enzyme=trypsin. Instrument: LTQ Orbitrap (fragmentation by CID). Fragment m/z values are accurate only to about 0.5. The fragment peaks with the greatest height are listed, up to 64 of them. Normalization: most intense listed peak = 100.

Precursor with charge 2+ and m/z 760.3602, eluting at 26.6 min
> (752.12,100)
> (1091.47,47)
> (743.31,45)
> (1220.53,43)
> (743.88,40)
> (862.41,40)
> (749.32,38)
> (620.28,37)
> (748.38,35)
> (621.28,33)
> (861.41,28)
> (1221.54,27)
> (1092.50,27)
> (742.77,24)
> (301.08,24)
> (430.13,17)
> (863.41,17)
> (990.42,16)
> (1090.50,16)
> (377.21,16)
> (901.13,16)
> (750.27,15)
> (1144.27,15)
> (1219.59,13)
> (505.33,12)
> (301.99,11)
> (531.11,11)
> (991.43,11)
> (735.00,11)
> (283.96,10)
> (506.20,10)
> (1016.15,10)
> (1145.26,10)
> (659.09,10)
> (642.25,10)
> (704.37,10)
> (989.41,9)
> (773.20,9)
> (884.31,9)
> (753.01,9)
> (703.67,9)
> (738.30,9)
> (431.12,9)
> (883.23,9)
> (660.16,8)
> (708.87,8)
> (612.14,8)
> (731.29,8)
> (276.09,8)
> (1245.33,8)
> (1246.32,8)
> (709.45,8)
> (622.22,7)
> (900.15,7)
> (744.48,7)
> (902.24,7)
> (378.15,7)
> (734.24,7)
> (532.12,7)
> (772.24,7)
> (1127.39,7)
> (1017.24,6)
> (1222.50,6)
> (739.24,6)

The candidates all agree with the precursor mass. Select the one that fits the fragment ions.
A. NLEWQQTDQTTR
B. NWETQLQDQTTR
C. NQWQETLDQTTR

B, sequence NWETQLQDQTTR.

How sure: high, 99%
Peak identities: 276.09 = y2, 301.08 = b2, 377.21 = y3, 430.13 = b3, 505.33 = y4, 531.11 = b4, 620.28 = y5, 642.25 = b5-NH3, 731.29 = y6-NH3, 748.38 = y6, 772.24 = b6, 861.41 = y7, 989.41 = y8, 1090.50 = y9, 1219.59 = y10